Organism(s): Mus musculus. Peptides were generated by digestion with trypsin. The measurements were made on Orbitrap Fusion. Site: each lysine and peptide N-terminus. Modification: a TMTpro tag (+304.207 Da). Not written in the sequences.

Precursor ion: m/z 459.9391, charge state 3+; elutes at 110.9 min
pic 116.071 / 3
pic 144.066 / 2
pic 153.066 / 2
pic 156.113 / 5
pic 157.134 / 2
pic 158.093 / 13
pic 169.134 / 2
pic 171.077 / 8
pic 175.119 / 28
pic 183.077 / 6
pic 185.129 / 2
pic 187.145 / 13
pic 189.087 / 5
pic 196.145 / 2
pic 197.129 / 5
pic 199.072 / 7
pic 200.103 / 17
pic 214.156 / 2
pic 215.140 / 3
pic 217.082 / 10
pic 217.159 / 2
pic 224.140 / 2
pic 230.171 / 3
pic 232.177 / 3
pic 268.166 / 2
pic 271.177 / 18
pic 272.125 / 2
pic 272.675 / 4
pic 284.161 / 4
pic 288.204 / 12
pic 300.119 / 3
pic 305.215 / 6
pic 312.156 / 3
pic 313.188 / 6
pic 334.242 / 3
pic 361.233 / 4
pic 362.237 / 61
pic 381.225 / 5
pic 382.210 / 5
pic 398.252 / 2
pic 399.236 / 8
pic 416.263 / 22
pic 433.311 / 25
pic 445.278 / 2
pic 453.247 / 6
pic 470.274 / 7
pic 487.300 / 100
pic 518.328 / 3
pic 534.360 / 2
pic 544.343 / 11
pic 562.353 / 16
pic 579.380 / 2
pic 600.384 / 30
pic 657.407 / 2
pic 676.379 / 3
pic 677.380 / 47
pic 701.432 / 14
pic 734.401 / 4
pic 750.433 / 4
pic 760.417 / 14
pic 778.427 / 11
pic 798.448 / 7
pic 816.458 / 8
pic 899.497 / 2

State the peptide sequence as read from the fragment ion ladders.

The precursor, m/z 459.9391 with charge state 3+, has neutral mass 1376.795 Da.

y series, C-terminal end first, starting from the mass of water plus a proton (19.018):
y1 175.119: +156.101 = R
y2 288.204: +113.085 = L/I
y3 416.263: +128.059 = Q
y4 487.300: +71.037 = A
y5 600.384: +113.084 = L/I
y6 701.432: +101.048 = T
y7 816.458: +115.026 = D
Last y ion to whole peptide (MH+): 561.34 = a gap that could be R + T, after taking off the terminal +304.21

b ladder (N-terminus first), start = proton (1.007):
b1 362.237: +361.230 = G with the terminal +304.21
b3 562.353: +200.116 = a gap that could be L/I + S, or T + V
b4 677.380: +115.027 = D
b5 778.427: +101.047 = T

Result: G<200.116>DTLAQLR, incomplete where a mass is shown. L = Leu or Ile.

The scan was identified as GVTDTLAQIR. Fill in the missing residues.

200.116 = VT (calculated 200.116)
The peptide's calculated mass is 1376.795 Da.

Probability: 99%
Explained peaks:
internal LA-CO: 157.134
y(1)-NH3: 158.093
y(1): 175.119
internal LA: 185.129
internal TL-CO: 187.145
internal TD-CO: 189.087
internal TL-H2O: 197.129
internal TD-H2O: 199.072
internal AQ: 200.103
internal TL: 215.140
internal TD: 217.082
y(2)-NH3: 271.177
y(2): 288.204
whole tag: 305.215
internal LAQ: 313.188
a(1): 334.242
b(1): 362.237
y(3)-H2O: 398.252
y(3)-NH3: 399.236
y(3): 416.263
a(2): 433.311
y(4)-NH3: 470.274
y(4): 487.300
a(3): 534.360
b(3)-H2O: 544.343
b(3): 562.353
y(5): 600.384
b(4): 677.380
y(6): 701.432
a(5): 750.433
b(5)-H2O: 760.417
b(5): 778.427
y(7)-H2O: 798.448
y(7): 816.458
y(8)-H2O: 899.497